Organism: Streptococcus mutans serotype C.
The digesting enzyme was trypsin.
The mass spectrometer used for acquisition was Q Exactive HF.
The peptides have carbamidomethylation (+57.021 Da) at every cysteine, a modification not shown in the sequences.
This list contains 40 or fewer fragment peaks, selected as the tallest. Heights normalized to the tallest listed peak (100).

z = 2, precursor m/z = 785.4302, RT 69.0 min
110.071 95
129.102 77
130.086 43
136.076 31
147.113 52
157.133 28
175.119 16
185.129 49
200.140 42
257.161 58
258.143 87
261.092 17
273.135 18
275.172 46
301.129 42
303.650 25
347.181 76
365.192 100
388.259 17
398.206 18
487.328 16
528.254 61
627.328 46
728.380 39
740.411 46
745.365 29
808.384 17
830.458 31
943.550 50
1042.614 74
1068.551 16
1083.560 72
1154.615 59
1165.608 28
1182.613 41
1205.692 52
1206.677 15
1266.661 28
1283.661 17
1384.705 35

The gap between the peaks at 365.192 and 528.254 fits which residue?
Gap of 163.062 observed, consistent with residue mass 163.063 for tyrosine (Y).

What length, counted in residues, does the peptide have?
The peptide is 13 residues long.

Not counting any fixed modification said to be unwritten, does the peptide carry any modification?
No, nothing to report.

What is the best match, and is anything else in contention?
NIHYVIIDDVIQK
Confidence: good, 90%

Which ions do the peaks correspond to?
110.071 [immonium H]; 129.102 [y1-H2O]; 130.086 [y1-NH3]; 136.076 [immonium Y]; 147.113 [y1]; 200.140 [a2]; 257.161 [y2-H2O]; 258.143 [y2-NH3]; 273.135 [internal HY-CO]; 275.172 [y2]; 301.129 [internal HY]; 347.181 [b3-H2O]; 365.192 [b3]; 388.259 [y3]; 487.328 [y4]; 528.254 [b4]; 627.328 [b5]; 740.411 [b6]; 830.458 [y7]; 943.550 [y8]; 1042.614 [y9]; 1083.560 [b9]; 1165.608 [b10-NH3]; 1182.613 [b10]; 1205.692 [y10]

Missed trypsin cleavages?
The peptide contains none.

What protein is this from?
BMP family protein (lpp, Q4U3W7), residues 121 to 133.

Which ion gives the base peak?
m/z 365.192 is due to b3, that is, the first 3 residues (NIH), charge 1+.